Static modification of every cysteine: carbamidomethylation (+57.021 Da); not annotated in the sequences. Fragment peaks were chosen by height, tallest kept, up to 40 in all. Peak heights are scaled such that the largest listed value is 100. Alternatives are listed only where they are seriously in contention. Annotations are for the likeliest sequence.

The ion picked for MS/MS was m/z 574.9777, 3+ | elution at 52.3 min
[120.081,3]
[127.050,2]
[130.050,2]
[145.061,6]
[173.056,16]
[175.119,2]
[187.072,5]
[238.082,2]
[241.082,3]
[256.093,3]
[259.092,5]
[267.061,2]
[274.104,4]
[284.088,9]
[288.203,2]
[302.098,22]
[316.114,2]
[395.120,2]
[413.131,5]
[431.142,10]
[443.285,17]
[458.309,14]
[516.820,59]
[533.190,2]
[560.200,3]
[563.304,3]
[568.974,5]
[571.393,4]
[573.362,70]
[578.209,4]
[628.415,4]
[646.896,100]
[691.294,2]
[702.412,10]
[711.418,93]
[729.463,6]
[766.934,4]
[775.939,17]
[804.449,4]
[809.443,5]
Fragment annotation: 175.119 = y1 +R, 288.203 = y2 +L, 458.309 = y4 +GI, 571.393 = y5 +L, 628.415 = y6 +G, 729.463 = y7 +T, 443.285 = y8++ +R, 516.820 = y9++ +F, 573.362 = y10++ +L, 646.896 = y11++ +F, 711.418 = y12++ +E, 775.939 = y13++ +E, 804.449 = y14++ +G, 173.056 = b2 +DG, 302.098 = b3 +E, 431.142 = b4 +E, 578.209 = b5 +F, 691.294 = b6 +L, 702.412 = y12-H2O++, 766.934 = y13-H2O++, 284.088 = b3-H2O, 413.131 = b4-H2O, 560.200 = b5-H2O, 145.061 = a2, 274.104 = a3, 568.974 = precursor-H2O+++, 187.072 = GE internal, 241.082 = EE-H2O internal, 259.092 = EE internal, 316.114 = GEE internal, 120.081 = Imm-F
Peptide: DGEEFLFRTGLGILR (0.99)
Modified residues: none; Formula: C78H123N21O23; Calculated mass: 1721.9101 Da; Matched intensity: 96%; Cleavages seen: 13 of 14; Neutral mass: 1721.911 Da

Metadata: Sample conditions: run type: standard. Peptide fragmentation: HCD. Material: synthetic peptides.